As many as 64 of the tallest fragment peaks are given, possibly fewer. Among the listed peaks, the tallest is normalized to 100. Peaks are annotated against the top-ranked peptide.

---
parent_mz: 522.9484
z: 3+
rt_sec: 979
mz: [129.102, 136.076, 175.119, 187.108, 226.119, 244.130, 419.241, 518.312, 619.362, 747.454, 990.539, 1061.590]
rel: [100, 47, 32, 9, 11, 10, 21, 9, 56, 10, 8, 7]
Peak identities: 619.362 y5, 136.076 immonium Y, 175.119 y1, 419.241 y3, 226.119 b2-H2O, 244.130 b2, 747.454 y6, 518.312 y4, 990.539 y8, 1061.590 y9
Suggested sequence: KDVYAQDKTVIMR (near certain)
Mods: none
Molecular formula: C68H115N19O21S
Bonds covered: 8 of 12
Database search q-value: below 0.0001
Order not shown by the fragments: K1-D2, V3-Y4, Q6-D7, I11-M12

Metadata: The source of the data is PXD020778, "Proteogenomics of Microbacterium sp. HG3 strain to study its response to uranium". This one is from Microbacterium sp. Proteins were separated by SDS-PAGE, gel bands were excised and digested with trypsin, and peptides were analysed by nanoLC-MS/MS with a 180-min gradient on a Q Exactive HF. Sample details: strain: HG3. The digest was prepared with trypsin. The instrument used was Q Exactive HF.